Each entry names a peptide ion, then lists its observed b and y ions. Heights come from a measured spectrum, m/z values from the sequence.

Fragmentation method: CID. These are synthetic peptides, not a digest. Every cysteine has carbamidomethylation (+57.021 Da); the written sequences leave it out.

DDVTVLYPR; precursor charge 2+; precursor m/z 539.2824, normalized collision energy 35
175.1190 = 200 <y1+>
231.0612 = 300 <b2+>
272.1717 = 2700 <y2+>
330.1296 = 1600 <b3+>
424.2554 = 900 <y7++>
431.1772 = 1899 <b4+>
435.2350 = 9600 <y3+>
530.2457 = 2700 <b5+>
548.3191 = 10000 <y4+>
643.3297 = 6499 <b6+>
647.3875 = 2900 <y5+>
748.4352 = 5000 <y6+>
806.3931 = 2200 <b7+>
847.5036 = 600 <y7+>
903.4458 = 100 <b8+>

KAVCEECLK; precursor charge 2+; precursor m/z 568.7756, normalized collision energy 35
200.1394 = 645 <b2+>
260.1969 = 968 <y2+>
299.2078 = 968 <b3+>
419.6753 = 645 <y6++>
420.2275 = 2258 <y3+>
439.1808 = 645 <b7++>
459.2384 = 968 <b4+>
469.2095 = 645 <y7++>
495.7228 = 645 <b8++>
504.7281 = 1290 <y8++>
549.2701 = 4839 <y4+>
588.2810 = 1936 <b5+>
678.3127 = 3225 <y5+>
717.3236 = 1613 <b6+>
838.3433 = 7095 <y6+>
877.3542 = 1936 <b7+>
937.4117 = 6128 <y7+>
990.4383 = 5161 <b8+>
1008.4489 = 10000 <y8+>

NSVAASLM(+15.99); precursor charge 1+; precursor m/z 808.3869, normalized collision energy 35
279.1373 = 1860 <y2+>
301.1506 = 930 <b3+>
366.1693 = 5815 <y3+>
372.1878 = 698 <b4+>
437.2065 = 6978 <y4+>
443.2249 = 3489 <b5+>
508.2436 = 9302 <y5+>
530.2569 = 5117 <b6+>
607.3120 = 10000 <y6+>
643.3409 = 8604 <b7+>
694.3440 = 1395 <y7+>

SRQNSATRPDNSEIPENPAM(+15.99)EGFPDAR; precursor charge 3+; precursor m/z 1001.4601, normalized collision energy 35
557.2734 = 3469 <b10++>
662.3256 = 612 <y6+>
722.3322 = 1021 <b13++>
778.8742 = 612 <b14++>
891.9219 = 612 <b16++>
901.4598 = 204 <b8+>
938.4036 = 204 <y8+>
948.9434 = 816 <b17++>
1106.4935 = 408 <y10+>
1113.5396 = 408 <b10+>
1171.0273 = 1021 <b21++>
1220.5365 = 408 <y11+>
1273.0723 = 408 <b23++>
1379.1121 = 10000 <b25++>
1380.1199 = 3062 <y25++>
1446.6318 = 612 <y13+>
1559.7158 = 204 <y14+>
1889.8334 = 612 <y17+>

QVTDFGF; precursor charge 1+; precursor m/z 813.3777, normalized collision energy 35
329.1819 = 500 <b3+>
370.1761 = 1600 <y3+>
444.2089 = 1500 <b4+>
485.2031 = 600 <y4+>
586.2507 = 4500 <y5+>
591.2773 = 10000 <b5+>
648.2988 = 4800 <b6+>
685.3192 = 400 <y6+>

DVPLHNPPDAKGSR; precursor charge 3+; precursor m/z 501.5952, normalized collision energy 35
215.1026 = 488 <b2+>
259.6559 = 3172 <y5++>
319.1725 = 732 <y3+>
414.2221 = 732 <y8++>
425.2395 = 976 <b4+>
471.2436 = 1219 <y9++>
493.2405 = 488 <b9++>
518.3045 = 244 <y5+>
539.7731 = 1708 <y10++>
592.8066 = 244 <b11++>
596.3151 = 732 <y11++>
644.8415 = 10000 <y12++>
827.4370 = 488 <y8+>
985.4738 = 488 <b9+>

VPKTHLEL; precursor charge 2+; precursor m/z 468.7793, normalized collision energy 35
197.1284 = 600 <b2+>
261.1445 = 200 <y2+>
325.2234 = 200 <b3+>
338.7107 = 200 <b6++>
370.7187 = 1000 <y6++>
374.2286 = 300 <y3+>
403.2320 = 5801 <b7++>
419.2451 = 10000 <y7++>
511.2875 = 100 <y4+>
563.3300 = 600 <b5+>
612.3351 = 300 <y5+>
676.4141 = 1400 <b6+>
740.4301 = 1300 <y6+>
805.4567 = 200 <b7+>
837.4828 = 1100 <y7+>

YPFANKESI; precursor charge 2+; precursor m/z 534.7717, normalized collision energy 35
219.1339 = 800 <y2+>
261.1234 = 1200 <b2+>
404.7136 = 1400 <y7++>
408.1918 = 700 <b3+>
425.7083 = 200 <b7++>
453.2400 = 10000 <y8++>
469.2243 = 2700 <b8++>
476.2715 = 400 <y4+>
479.2289 = 500 <b4+>
590.3144 = 1600 <y5+>
593.2719 = 300 <b5+>
661.3515 = 2100 <y6+>
721.3668 = 500 <b6+>
808.4199 = 4099 <y7+>
850.4094 = 600 <b7+>
905.4727 = 900 <y8+>
937.4414 = 600 <b8+>

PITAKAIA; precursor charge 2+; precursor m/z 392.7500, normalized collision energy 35
203.1390 = 200 <y2+>
211.1441 = 3000 <b2+>
312.1918 = 500 <b3+>
348.2262 = 3401 <b7++>
383.2289 = 5098 <b4+>
402.2711 = 200 <y4+>
473.3082 = 700 <y5+>
511.3239 = 500 <b5+>
574.3559 = 10000 <y6+>
582.3610 = 400 <b6+>
687.4399 = 600 <y7+>
695.4450 = 500 <b7+>